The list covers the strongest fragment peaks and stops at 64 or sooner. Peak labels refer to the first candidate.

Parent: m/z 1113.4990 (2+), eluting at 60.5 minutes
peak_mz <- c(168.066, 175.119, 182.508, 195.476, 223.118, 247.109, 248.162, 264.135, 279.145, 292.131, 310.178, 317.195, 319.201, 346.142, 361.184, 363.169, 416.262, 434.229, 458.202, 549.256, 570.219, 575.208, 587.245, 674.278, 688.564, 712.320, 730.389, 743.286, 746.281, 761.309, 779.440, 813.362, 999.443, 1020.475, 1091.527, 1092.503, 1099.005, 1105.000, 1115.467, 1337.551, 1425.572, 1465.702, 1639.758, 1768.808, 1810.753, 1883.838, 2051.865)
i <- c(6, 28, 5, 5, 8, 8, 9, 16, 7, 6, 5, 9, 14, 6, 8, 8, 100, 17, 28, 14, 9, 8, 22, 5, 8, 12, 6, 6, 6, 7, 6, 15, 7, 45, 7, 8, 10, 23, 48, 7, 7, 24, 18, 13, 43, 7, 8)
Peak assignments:
175.119,y(1)
317.195,y(3)
416.262,y(4)
458.202,b(4)
570.219,b(5)-NH3
587.245,b(5)
674.278,b(6)
730.389,y(7)
761.309,b(7)
1020.475,y(19)++
1105.000,prec-NH3++
1425.572,b(13)
1465.702,y(14)
1639.758,y(16)
1768.808,y(17)
1810.753,b(17)
1883.838,y(18)
Assignment: ADRDESSPYAAMMAAQDVAAR
Posterior probability: 0.99
Modifications: none
Elemental formula: C90H144N28O34S2
Calculated mass: 2224.9841 Da
Explained intensity: 57%
Bond coverage: 11 of 20
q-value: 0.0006
Source protein: 40S ribosomal protein S11 (PF3D7_0516200, A0A5K1K925)
Taxon: Plasmodium falciparum

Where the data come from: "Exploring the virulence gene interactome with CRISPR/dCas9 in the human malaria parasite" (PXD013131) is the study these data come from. Sample from Plasmodium falciparum 3D7. Conditions of this sample: strain: 3D7. Peptides were produced with trypsin as the protease. The peptide ions were fragmented by HCD; the mass spectrometer was Q Exactive HF-X.